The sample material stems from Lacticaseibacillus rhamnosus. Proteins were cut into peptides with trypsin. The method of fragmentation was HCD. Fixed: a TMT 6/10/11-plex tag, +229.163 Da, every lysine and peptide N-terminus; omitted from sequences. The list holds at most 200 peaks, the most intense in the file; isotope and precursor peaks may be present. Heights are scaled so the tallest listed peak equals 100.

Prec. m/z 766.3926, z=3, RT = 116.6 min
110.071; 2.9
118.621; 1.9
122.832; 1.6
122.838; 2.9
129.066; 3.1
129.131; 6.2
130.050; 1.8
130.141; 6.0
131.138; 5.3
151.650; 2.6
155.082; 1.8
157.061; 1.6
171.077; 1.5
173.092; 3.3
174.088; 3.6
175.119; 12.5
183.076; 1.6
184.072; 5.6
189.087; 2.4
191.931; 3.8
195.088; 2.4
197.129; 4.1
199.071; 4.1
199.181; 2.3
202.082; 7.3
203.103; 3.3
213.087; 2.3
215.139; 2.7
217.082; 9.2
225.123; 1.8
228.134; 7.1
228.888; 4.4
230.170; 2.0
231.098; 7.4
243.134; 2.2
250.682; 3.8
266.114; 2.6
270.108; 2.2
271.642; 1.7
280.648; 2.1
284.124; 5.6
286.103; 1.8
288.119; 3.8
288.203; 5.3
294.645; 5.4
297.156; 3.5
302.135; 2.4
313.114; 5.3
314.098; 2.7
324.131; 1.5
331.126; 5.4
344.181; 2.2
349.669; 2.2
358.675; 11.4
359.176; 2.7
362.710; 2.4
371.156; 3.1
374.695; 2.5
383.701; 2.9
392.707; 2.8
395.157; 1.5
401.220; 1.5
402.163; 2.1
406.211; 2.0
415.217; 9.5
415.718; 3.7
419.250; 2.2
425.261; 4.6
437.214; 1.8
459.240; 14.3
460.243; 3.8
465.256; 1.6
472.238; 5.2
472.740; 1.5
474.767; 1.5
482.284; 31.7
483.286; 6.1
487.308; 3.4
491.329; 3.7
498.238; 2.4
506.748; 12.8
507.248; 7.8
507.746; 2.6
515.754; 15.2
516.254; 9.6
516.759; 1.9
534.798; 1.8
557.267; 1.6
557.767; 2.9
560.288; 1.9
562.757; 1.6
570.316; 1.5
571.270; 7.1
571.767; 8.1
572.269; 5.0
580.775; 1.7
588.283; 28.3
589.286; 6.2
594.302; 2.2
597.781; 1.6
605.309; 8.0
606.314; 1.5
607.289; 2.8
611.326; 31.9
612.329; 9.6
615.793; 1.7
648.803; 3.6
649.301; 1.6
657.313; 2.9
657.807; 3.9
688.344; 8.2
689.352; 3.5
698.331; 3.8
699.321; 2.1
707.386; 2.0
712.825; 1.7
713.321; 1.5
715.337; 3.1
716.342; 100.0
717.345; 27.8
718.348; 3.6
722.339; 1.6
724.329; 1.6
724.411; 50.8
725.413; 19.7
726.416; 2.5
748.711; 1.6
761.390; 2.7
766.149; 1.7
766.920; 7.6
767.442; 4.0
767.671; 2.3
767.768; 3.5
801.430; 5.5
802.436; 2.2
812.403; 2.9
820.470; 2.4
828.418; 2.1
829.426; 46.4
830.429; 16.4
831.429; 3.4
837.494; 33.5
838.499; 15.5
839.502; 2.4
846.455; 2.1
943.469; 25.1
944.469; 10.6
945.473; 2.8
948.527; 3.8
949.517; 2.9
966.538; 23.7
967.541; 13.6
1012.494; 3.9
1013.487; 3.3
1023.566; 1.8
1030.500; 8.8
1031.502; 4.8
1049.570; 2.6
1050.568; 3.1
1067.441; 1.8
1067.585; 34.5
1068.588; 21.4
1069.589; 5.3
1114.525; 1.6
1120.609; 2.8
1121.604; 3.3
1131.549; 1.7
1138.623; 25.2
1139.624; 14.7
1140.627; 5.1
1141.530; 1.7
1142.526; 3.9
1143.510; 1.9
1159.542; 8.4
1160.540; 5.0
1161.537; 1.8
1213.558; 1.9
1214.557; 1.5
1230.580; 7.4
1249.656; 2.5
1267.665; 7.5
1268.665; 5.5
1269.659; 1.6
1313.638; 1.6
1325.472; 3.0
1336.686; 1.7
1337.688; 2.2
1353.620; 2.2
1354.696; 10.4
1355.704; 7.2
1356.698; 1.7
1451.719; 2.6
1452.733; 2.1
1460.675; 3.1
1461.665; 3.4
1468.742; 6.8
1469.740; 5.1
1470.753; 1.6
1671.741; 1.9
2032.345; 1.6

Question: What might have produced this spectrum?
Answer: NDEQINSEATEILEGHLR
Est. probability: 99%
Other possibilities: none

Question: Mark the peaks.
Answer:
175.119 y1+ +R
288.203 y2+ +L
425.261 y3+ +H
482.284 y4+ +G
611.326 y5+ +E
724.411 y6+ +L
362.710 y6++
837.494 y7+ +I
419.250 y7++
966.538 y8+ +E
1067.585 y9+ +T
1138.623 y10+ +A
1267.665 y11+ +E
1354.696 y12+ +S
1468.742 y13+ +N
459.240 b2+ +ND
588.283 b3+ +E
716.342 b4+ +Q
829.426 b5+ +I
943.469 b6+ +N
1030.500 b7+ +S
1159.542 b8+ +E
1230.580 b9+ +A
1460.675 b11+ +TE
465.256 y4-NH3+
594.302 y5-NH3+
707.386 y6-NH3+
820.470 y7-NH3+
948.527 y8-H2O+
949.517 y8-NH3+
474.767 y8-H2O++
1049.570 y9-H2O+
1120.609 y10-H2O+
1121.604 y10-NH3+
1249.656 y11-H2O+
1336.686 y12-H2O+
1451.719 y13-NH3+
698.331 b4-H2O+
699.321 b4-NH3+
812.403 b5-NH3+
1012.494 b7-H2O+
1141.530 b8-H2O+
1142.526 b8-NH3+
1213.558 b9-NH3+
560.288 a3+
688.344 a4+
801.430 a5+
1131.549 a8+
155.082 internal-AT-H2O
173.092 internal-AT
174.088 internal-NS-CO
184.072 internal-NS-H2O
189.087 internal-SE-CO
195.088 internal-GH
199.071 internal-SE-H2O
202.082 internal-NS
203.103 internal-TE-CO
213.087 internal-TE-H2O
215.139 internal-EI-CO
217.082 internal-SE
225.123 internal-EI-H2O
228.134 internal-IN
231.098 internal-TE
243.134 internal-EI
270.108 internal-SEA-H2O
284.124 internal-EAT-H2O
288.119 internal-SEA
302.135 internal-EAT
313.114 internal-NSE-H2O
324.131 internal-EGH
331.126 internal-NSE
344.181 internal-TEI
402.163 internal-NSEA
415.217 internal-ATEI
437.214 internal-LEGH
110.071 H immonium
230.170 intact tag
129.131 reporter
130.141 reporter
131.138 reporter
460.243 b2+ isotope
483.286 y4+ isotope
589.286 b3+ isotope
612.329 y5+ isotope
689.352 a4+ isotope
717.345 b4+ isotope
718.348 b4+ 2nd isotope
725.413 y6+ isotope
726.416 y6+ 2nd isotope
802.436 a5+ isotope
830.429 b5+ isotope
831.429 b5+ 2nd isotope
838.499 y7+ isotope
839.502 y7+ 2nd isotope
944.469 b6+ isotope
945.473 b6+ 2nd isotope
967.541 y8+ isotope
1031.502 b7+ isotope
1050.568 y9-H2O+ isotope
1068.588 y9+ isotope
1069.589 y9+ 2nd isotope
1139.624 y10+ isotope
1140.627 y10+ 2nd isotope
1160.540 b8+ isotope
1161.537 b8+ 2nd isotope
1214.557 b9-NH3+ isotope
1268.665 y11+ isotope
1269.659 y11+ 2nd isotope
1337.688 y12-H2O+ isotope
1355.704 y12+ isotope
1356.698 y12+ 2nd isotope
1452.733 y13-NH3+ isotope
1469.740 y13+ isotope
1470.753 y13+ 2nd isotope

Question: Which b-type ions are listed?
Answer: b2, b3, b4, b5, b6, b7, b8, b9 and b11.

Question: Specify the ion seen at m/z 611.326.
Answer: The annotation at m/z 611.326 is y5+, which stands for the last 5 residues (EGHLR), charge 1+.

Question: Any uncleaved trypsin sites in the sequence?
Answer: None.

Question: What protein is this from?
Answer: Flotillin family protein (E6L36_03950, A0AB74IAJ9), residues 128 to 145 (shared; other genes: 1).